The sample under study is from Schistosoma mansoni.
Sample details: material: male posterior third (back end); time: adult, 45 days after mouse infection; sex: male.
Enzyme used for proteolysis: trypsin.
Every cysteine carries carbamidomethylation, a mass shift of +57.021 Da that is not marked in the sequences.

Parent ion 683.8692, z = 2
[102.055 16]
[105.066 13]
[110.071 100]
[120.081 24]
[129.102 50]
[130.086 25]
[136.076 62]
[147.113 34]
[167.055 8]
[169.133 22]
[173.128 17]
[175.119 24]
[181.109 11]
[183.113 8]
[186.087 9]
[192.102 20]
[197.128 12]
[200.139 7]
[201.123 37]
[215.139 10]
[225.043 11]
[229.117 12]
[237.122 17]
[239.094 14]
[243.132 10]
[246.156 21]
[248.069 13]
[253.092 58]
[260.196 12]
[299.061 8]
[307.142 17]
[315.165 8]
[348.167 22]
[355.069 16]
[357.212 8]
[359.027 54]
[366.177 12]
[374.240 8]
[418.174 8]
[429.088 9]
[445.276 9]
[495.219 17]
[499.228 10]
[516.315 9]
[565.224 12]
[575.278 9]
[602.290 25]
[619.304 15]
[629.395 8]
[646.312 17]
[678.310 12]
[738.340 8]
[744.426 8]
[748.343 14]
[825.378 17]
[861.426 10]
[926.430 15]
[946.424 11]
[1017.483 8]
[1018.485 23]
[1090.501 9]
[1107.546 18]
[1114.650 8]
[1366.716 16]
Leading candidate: HDLEKDIAANIK
Est. probability: 99%
Calculated monoisotopic mass: 1365.7252 Da; Mass error: -1.0 ppm; Share of listed intensity explained: 37%; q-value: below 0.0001; Source protein: Dynein light chain (DLC, Q94758); Species: Schistosoma mansoni; Residues the ladder does not order: H1-D2
Assignments: y1 (147.113), y2 (260.196), y3 (374.240), y4 (445.276), y5 (516.315), y6 (629.395), y7 (744.426), y10 (1114.650), b2 (253.092), b3 (366.177), b4 (495.219), b6 (738.340), b10 (1107.546), y1-H2O (129.102), y1-NH3 (130.086), y3-NH3 (357.212), b3-H2O (348.167), immonium E (102.055), immonium H (110.071)